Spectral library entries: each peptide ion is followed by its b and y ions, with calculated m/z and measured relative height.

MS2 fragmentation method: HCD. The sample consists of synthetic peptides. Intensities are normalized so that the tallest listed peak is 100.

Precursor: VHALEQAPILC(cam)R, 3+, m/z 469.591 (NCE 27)
175.12;5 [y1], 237.13;6 [b2], 275.65;4 [b5^2], 308.17;8 [b3], 329.69;67 [y5^2], 335.15;4 [y2], 339.68;12 [b6^2], 375.20;3 [b7^2], 421.26;8 [b4], 448.23;28 [y3]
550.30;21 [b5], 561.32;17 [y4], 585.82;1 [y10^2], 658.37;100 [y5], 678.36;36 [b6], 729.41;7 [y6], 749.39;21 [b7]

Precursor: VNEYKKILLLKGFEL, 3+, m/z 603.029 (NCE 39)
132.10;87 [y1], 214.12;100 [b2], 261.14;9 [y2], 343.16;57 [b3], 408.21;5 [y3], 465.23;2 [y4], 506.22;11 [b4], 593.33;97 [y5], 651.43;3 [y11^2], 706.41;50 [y6]
732.96;2 [y12^2], 762.41;14 [b6], 819.50;27 [y7], 854.51;5 [y14^2], 875.50;12 [b7], 932.58;17 [y8], 988.58;6 [b8], 1045.67;7 [y9], 1173.76;8 [y10], 1214.75;3 [b10]
1301.86;3 [y11]

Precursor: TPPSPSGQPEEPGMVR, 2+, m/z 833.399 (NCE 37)
175.12;15 [y1], 199.11;36 [b2], 559.30;74 [y5], 642.31;10 [y12^2], 688.34;17 [y6], 734.35;11 [y14^2], 782.87;67 [y15^2], 914.44;100 [y8], 1042.50;10 [y9], 1099.52;16 [y10]
1186.55;9 [y11], 1283.60;79 [y12], 1370.64;24 [y13], 1467.69;87 [y14]

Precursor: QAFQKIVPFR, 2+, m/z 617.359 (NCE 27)
175.12;20 [y1], 200.10;24 [b2], 347.17;32 [b3], 380.25;8 [y6^2], 419.24;100 [y3], 475.23;8 [b4], 517.81;52 [y8^2], 518.31;92 [y4], 553.33;28 [y9^2], 603.32;8 [b5]
631.39;84 [y5], 716.41;12 [b6], 759.49;52 [y6], 815.48;12 [b7], 887.55;32 [y7], 1034.61;32 [y8]

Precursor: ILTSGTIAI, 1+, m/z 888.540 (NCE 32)
203.14;22 [y2], 227.18;100 [b2], 316.22;5 [y3], 328.22;59 [b3], 472.28;43 [b5], 573.32;84 [b6], 686.41;19 [b7], 757.45;14 [b8]

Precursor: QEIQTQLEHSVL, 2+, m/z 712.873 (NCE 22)
132.10;12 [y1], 258.11;32 [b2], 371.19;25 [b3], 455.26;12 [y4], 499.25;8 [b4], 527.78;10 [y9^2], 554.28;6 [b9^2], 584.30;24 [y5], 597.79;22 [b10^2], 600.30;5 [b5]
647.33;100 [b11^2], 697.39;20 [y6], 825.45;17 [y7], 926.49;38 [y8], 970.48;5 [b8], 1054.55;26 [y9], 1167.64;28 [y10]

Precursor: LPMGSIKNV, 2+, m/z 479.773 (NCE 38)
118.09;16 [y1], 211.14;52 [b2], 232.13;50 [y2], 360.22;100 [y3], 374.70;1 [y7^2], 399.21;7 [b4], 423.23;34 [y8^2], 473.31;12 [y4], 486.24;42 [b5], 560.34;8 [y5]
617.36;58 [y6], 727.42;5 [b7], 748.40;57 [y7], 845.45;16 [y8]

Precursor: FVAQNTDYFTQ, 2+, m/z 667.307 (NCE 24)
147.08;99 [y1], 247.14;24 [b2], 248.12;100 [y2], 318.18;7 [b3], 395.19;14 [y3], 446.24;8 [b4], 558.26;4 [y4], 560.28;5 [b5], 661.33;5 [b6], 673.28;3 [y5]
774.33;3 [y6], 776.36;10 [b7], 888.37;2 [y7], 939.42;17 [b8], 1016.43;2 [y8], 1086.49;17 [b9], 1087.47;7 [y9], 1187.54;11 [b10]

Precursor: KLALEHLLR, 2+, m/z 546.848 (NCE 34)
175.12;60 [y1], 242.19;12 [b2], 269.68;4 [y4^2], 288.20;15 [y2], 313.22;8 [b3], 334.20;4 [y5^2], 390.74;6 [y6^2], 401.29;12 [y3], 426.26;21 [y7^2], 426.31;2 [b4]
482.80;13 [y8^2], 538.35;48 [y4], 555.35;4 [b5], 667.39;35 [y5], 780.47;33 [y6], 805.49;2 [b7], 851.51;100 [y7], 918.58;2 [b8], 964.59;52 [y8]

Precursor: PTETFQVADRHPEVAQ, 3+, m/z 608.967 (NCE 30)
147.08;100 [y1], 199.11;35 [b2], 218.11;58 [y2], 317.18;8 [y3], 328.15;11 [b3], 418.72;2 [y7^2], 429.20;10 [b4], 446.22;2 [y4], 511.75;1 [y9^2], 543.28;29 [y5]
561.29;6 [y10^2], 573.28;9 [b10^2], 625.32;4 [y11^2], 641.81;35 [b11^2], 680.34;3 [y6], 690.34;10 [b12^2], 698.85;8 [y12^2], 704.33;11 [b6], 749.38;13 [y13^2], 754.86;77 [b13^2]
803.39;4 [b7], 804.39;32 [b14^2], 813.90;29 [y14^2], 836.44;5 [y7], 839.91;32 [b15^2], 864.42;44 [y15^2], 951.46;6 [y8], 989.46;3 [b9], 1022.50;14 [y9], 1121.57;6 [y10]
1145.56;5 [b10], 1282.62;8 [b11]

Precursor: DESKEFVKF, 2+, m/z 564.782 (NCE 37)
166.09;46 [y1], 245.08;62 [b2], 294.18;100 [y2], 332.11;12 [b3], 393.25;12 [y3], 399.23;7 [y6^2], 442.75;14 [y7^2], 460.20;14 [b4], 482.24;2 [b8^2], 507.27;2 [y8^2]
540.32;11 [y4], 589.25;53 [b5], 669.36;16 [y5], 736.31;49 [b6], 797.46;8 [y6], 835.38;18 [b7], 884.49;16 [y7], 963.48;2 [b8]

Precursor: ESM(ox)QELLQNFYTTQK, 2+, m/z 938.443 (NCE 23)
147.11;13 [y1], 275.17;15 [y2], 364.12;8 [b3], 376.22;40 [y3], 477.27;60 [y4], 492.18;10 [b4], 621.22;32 [b5], 640.33;40 [y5], 734.30;38 [b6], 756.89;7 [y12^2]
787.40;27 [y6], 830.41;25 [y13^2], 847.39;40 [b7], 873.92;5 [y14^2], 901.44;74 [y7], 975.45;23 [b8], 1029.50;100 [y8], 1089.49;7 [b9], 1142.58;82 [y9], 1236.56;14 [b10]
1255.67;46 [y10], 1384.71;20 [y11], 1399.62;12 [b11], 1500.67;4 [b12], 1512.77;9 [y12]

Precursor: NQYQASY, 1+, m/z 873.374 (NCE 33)
182.08;5 [y1], 243.11;100 [b2], 269.11;9 [y2], 340.15;2 [y3], 406.17;51 [b3], 468.21;3 [y4], 534.23;9 [b4], 605.27;8 [b5], 631.27;1 [y5]

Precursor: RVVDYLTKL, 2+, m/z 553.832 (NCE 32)
132.10;3 [y1], 256.18;1 [b2], 260.20;49 [y2], 355.25;4 [b3], 361.24;18 [y3], 373.71;1 [b6^2], 424.24;7 [b7^2], 470.27;75 [b4], 474.33;2 [y4], 488.28;4 [b8^2]
633.34;70 [b5], 637.39;8 [y5], 746.42;100 [b6], 847.47;94 [b7], 975.56;6 [b8]